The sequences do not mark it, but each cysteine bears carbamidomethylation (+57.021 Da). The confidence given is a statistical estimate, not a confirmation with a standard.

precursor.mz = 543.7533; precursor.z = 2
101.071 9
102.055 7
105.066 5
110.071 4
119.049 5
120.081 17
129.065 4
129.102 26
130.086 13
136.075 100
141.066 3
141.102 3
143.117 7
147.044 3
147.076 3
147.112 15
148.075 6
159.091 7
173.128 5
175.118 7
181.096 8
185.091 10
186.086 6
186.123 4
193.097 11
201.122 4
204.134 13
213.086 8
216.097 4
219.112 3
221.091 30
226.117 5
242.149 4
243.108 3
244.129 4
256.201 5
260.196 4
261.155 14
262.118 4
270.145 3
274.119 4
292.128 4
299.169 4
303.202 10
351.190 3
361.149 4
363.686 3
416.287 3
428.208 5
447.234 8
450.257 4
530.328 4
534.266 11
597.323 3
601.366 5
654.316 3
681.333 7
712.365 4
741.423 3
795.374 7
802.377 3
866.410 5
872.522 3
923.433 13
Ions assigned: 147.11 is y1 +K; 261.16 is y2 +N; 447.23 is y3 +W; 534.27 is y4 +S; 681.33 is y5 +F; 795.37 is y6 +N; 866.41 is y7 +A; 923.43 is y8 +G; 221.09 is b2 +YG; 292.13 is b3 +A; 129.10 is y1-H2O; 130.09 is y1-NH3; 244.13 is y2-NH3; 274.12 is b3-H2O; 193.10 is a2; 101.07 is internal GA-CO; 129.07 is internal GA; 186.09 is internal AN; 243.11 is internal GAN; 262.12 is internal NF; 120.08 is imm F; 136.08 is imm Y; 159.09 is imm W
Leading candidate: YGANFSWNK
Match probability: 0.99
Alternative assignments: none found
Chemical formula: C51H67N13O14 | Calculated monoisotopic mass: 1085.4930 Da | Protein: NADH dehydrogenase [ubiquinone] iron-sulfur protein 4, mitochondrial (NDUFS4, O43181) | Residues: 160-168 | Species: Homo sapiens | Observed mass: 1085.492 Da

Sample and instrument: The sample comes from Homo sapiens. Recorded for this sample: run type: fraction series; strain: MHCC97H; material: cells; health: hepatocellular carcinoma; method: Q Exactive, data-dependent LC-MS/MS. The technique used to fragment the peptides was HCD.